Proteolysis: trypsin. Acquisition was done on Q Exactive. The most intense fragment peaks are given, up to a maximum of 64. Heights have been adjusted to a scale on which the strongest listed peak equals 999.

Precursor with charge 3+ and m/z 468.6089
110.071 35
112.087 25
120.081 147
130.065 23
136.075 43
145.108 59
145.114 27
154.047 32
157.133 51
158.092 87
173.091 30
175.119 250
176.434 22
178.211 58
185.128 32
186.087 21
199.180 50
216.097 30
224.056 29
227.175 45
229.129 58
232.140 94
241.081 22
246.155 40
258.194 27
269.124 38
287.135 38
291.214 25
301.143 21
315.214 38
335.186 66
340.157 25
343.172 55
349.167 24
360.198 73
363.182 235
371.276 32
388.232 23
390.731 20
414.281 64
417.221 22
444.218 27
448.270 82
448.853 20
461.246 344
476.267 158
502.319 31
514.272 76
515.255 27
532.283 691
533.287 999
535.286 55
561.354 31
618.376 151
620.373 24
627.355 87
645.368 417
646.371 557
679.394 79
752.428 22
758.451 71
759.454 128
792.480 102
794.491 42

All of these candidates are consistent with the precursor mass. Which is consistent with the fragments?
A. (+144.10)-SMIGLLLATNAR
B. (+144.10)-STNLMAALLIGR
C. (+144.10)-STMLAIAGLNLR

The answer is A. Count of matched b and y ions: 13 for A, 2 for B and 2 for C.

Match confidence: 99%
Ion assignments: 533.287 is b4 | 532.283 is y5 | 646.371 is b5 | 645.368 is y6 | 461.246 is y4 | 175.119 is y1 | 363.182 is b2 | 476.267 is b3 | 618.376 is a5 | 759.454 is b6 | 232.140 is b1 | 627.355 is y6-H2O | 158.092 is y1-NH3 | 448.270 is a3 | 514.272 is y5-H2O | 360.198 is y3 | 758.451 is y7 | 335.186 is a2 | 145.108 is cleaved tag | 229.129 is y2-NH3 | 343.172 is y3-NH3 | 157.133 is internal-LA-CO | 199.180 is internal-LL-CO | 227.175 is internal-LL | 246.155 is y2 | 269.124 is internal-ATN-H2O | 287.135 is internal-ATN | 185.128 is internal-LA | 173.091 is internal-AT | 216.097 is internal-TN | 444.218 is y4-NH3 | 515.255 is y5-NH3 | 112.087 is imm(R-NH3) | 186.087 is internal-NA